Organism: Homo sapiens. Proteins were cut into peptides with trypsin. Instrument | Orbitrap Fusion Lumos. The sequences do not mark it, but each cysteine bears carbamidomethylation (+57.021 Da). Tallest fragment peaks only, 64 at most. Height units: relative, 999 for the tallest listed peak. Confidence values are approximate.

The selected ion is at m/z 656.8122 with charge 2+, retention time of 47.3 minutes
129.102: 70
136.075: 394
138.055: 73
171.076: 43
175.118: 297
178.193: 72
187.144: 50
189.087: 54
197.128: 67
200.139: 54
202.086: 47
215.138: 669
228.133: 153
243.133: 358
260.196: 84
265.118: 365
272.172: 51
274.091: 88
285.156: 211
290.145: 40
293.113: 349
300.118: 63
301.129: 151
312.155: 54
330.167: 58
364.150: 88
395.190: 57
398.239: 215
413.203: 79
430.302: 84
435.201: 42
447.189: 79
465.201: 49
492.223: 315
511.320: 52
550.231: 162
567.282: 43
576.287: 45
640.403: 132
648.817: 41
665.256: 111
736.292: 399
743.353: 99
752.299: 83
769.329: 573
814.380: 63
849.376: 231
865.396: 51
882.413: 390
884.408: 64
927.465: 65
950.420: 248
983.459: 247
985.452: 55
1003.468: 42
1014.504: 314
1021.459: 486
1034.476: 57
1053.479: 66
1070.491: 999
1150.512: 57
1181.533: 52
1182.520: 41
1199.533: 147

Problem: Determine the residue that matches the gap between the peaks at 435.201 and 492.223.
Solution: For a gap of 57.022, the match is glycine (G), with residue mass 57.021.

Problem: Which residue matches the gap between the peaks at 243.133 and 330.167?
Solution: Measured gap 87.034 versus residue mass 87.032: a match to serine (S).

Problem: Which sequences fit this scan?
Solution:
1. LESTLNYGMER, 0.99

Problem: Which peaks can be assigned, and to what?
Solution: y9+ (1070.491), a2+ (215.138), y6+ (769.329), immonium Y (136.075), y7+ (882.413), b2+ (243.133), y4+ (492.223), y1+ (175.118), y8+ (983.459), int LN (228.133), y10+ (1199.533), y6-NH3+ (752.299), b4-H2O+ (413.203), b3+ (330.167), int LN-CO (200.139), b3-H2O+ (312.155), int ST (189.087), y10-H2O+ (1181.533), int ST-H2O (171.076), y3+ (435.201)
Apparently also in the isolation window: YEATIADMEDR (2+, m/z 657.29): y2+ (290.145), b2+ (293.113), b3+ (364.150), y4+ (550.231), y5+ (665.256), y6+ (736.292), y7+ (849.376), y8+ (950.420), y9+ (1021.459)